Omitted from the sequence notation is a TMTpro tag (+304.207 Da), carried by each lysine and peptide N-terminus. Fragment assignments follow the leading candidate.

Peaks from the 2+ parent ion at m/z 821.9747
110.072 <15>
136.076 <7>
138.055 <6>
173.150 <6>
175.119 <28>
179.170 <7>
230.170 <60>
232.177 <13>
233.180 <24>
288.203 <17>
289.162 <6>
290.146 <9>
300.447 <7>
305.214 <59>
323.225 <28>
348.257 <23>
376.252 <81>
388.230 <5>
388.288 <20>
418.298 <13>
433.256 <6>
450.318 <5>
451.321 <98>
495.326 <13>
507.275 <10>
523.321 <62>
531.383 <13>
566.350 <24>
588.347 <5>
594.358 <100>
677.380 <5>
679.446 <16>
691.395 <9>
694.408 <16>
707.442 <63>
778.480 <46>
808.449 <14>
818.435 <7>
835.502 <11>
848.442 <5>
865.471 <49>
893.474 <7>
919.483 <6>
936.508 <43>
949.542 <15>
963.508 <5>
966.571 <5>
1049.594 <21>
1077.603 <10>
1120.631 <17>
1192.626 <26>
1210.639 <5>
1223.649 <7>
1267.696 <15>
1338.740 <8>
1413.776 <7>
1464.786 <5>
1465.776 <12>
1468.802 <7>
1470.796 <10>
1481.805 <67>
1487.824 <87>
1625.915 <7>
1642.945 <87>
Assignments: y1+ +K = 451.321, y2+ +D = 566.350, y3+ +Q = 694.408, y4+ +N = 808.449, y5+ +G = 865.471, y6+ +A = 936.508, y7+ +L = 1049.594, y8+ +A = 1120.631, y9+ +F = 1267.696, b1+ +A = 376.252, b2+ +F = 523.321, b3+ +A = 594.358, b4+ +L = 707.442, b5+ +A = 778.480, b6+ +G = 835.502, b7+ +N = 949.542, b8+ +Q = 1077.603, b9+ +D = 1192.626, y3-NH3+ = 677.380, y5-NH3+ = 848.442, y6-NH3+ = 919.483, a1+ = 348.257, a2+ = 495.326, a4+ = 679.446, precursor+ = 1642.945, tag ion = 305.214
First choice: AFALAGNQDK
Confidence: very high
Competing matches: -
Modifications: only the fixed ones; Elemental formula: C61[13C]14H121N15[15N]4O21; Theoretical neutral mass: 1641.9336 Da; Mass error: +0.8 ppm; Intensity explained: 62%; Organism: Homo sapiens; Order taken from the database: none

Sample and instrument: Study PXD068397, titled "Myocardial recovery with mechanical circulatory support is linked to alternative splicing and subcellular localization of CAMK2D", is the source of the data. The specimen is from Homo sapiens. Proteins were cut into peptides with trypsin. Spectra were acquired on Q Exactive HF-X. The software merged each recognised isotope cluster into one peak at charge 1.